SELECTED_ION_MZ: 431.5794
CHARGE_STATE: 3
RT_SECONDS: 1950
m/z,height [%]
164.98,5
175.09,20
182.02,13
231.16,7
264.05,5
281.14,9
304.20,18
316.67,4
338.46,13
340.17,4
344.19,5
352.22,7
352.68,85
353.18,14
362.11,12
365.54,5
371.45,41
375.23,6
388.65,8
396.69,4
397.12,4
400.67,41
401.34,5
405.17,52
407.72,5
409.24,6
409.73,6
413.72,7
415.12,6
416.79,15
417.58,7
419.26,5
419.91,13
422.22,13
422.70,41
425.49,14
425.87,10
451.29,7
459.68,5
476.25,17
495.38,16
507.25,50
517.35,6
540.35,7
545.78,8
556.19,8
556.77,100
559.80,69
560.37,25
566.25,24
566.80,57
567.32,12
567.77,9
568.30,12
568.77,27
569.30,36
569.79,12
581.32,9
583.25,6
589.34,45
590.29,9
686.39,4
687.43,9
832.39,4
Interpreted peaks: 175.09 is y1+ +R | 304.20 is y2+ +E | 375.23 is y3+ +A | 476.25 is y4+ +T | 832.39 is y7+ +QDL | 416.79 is y7++ | 231.16 is b1++ +(+304.21)-R | 409.24 is b4++ +QDL | 459.68 is b5++ +T | 495.38 is b6++ +A | 559.80 is b7++ +E | 407.72 is y7-H2O++ | 687.43 is b3-NH3+ | 352.68 is y6++ or b3++ | 589.34 is y5+ or b2+ | 425.87 is precursor-H2O+++
Best hit: (+304.21)-RQDLTAER (99%)
PTMs: a TMTpro tag on the N-terminus; Molecular formula: C47[13C]7H94N16[15N]2O18; Theoretical neutral mass: 1291.7169 Da; Residues whose order the peaks leave open: Q2-L4

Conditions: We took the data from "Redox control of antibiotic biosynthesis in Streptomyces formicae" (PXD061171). The sample under study is from Streptomyces formicae. Recorded for this sample: material: whole-cell biomass; medium: SFM agar; time: 5 days growth. Enzyme: trypsin. Instrument and fragmentation method: Orbitrap Eclipse, CID. Fragment masses are of low resolution, good to about 0.5 m/z.